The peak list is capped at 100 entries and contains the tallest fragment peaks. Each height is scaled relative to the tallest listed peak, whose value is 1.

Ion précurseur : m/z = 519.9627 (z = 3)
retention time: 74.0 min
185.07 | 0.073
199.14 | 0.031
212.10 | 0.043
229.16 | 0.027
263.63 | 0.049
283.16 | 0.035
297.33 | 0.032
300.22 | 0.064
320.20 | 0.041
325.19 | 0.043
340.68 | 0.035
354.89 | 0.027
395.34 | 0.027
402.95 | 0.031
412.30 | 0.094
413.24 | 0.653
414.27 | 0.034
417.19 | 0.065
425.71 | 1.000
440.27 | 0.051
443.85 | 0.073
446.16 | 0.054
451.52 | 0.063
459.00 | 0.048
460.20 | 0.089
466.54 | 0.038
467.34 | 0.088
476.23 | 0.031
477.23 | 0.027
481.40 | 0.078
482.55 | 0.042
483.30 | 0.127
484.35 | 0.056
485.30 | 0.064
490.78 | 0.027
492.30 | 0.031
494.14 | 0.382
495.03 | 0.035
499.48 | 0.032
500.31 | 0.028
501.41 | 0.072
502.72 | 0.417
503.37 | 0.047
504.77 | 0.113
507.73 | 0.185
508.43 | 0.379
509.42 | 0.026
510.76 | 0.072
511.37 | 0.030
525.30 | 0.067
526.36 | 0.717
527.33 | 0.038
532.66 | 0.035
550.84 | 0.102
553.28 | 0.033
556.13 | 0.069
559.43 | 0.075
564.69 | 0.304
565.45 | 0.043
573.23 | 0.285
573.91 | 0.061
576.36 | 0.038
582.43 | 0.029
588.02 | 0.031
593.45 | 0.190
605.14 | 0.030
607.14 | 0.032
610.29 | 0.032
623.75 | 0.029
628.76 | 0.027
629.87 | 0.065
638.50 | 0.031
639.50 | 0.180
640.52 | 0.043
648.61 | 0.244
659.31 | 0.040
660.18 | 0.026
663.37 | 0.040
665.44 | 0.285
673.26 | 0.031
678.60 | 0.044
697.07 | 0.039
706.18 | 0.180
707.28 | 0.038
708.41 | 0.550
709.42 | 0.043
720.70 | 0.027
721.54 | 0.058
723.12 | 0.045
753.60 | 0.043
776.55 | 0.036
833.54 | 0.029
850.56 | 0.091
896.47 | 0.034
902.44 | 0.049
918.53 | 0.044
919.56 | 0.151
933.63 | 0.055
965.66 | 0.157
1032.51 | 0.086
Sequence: SK(+8.01)GNVVDPNILIDR(+10.01) - high, 99%
Mods: a heavy SILAC label on K2 and a heavy SILAC label on R14
Precursor mass error: +1.4 ppm
Backbone bonds with an ion: 6 of 13
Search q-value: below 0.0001
Protein match: Methionine--tRNA ligase (metG, P67578)
Location: 312-325
Organism: Staphylococcus aureus
Neutral mass: 1556.866 Da
Assignments: y2+ (300.22), y3+ (413.24), y4+ (526.36), y5+ (639.50), y7+ (850.56), y7++ (425.71), y8+ (965.66), y8++ (483.30), b6+ (593.45), b7+ (708.41), b9+ (919.56), b9++ (460.20), b10+ (1032.51), b6-NH3+ (576.36), b10-H2O++ (507.73), b11++ or y10-H2O++ (573.23), y3+ 13C (414.27), y4+ 13C (527.33), y5+ 13C (640.52), b7+ 13C (709.42)

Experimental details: The biological material was derived from Staphylococcus aureus subsp. aureus str. Newman. Proteolytic enzyme: trypsin. The experiment used CID for fragmentation. Fragment masses are of low resolution, good to about 0.5 m/z.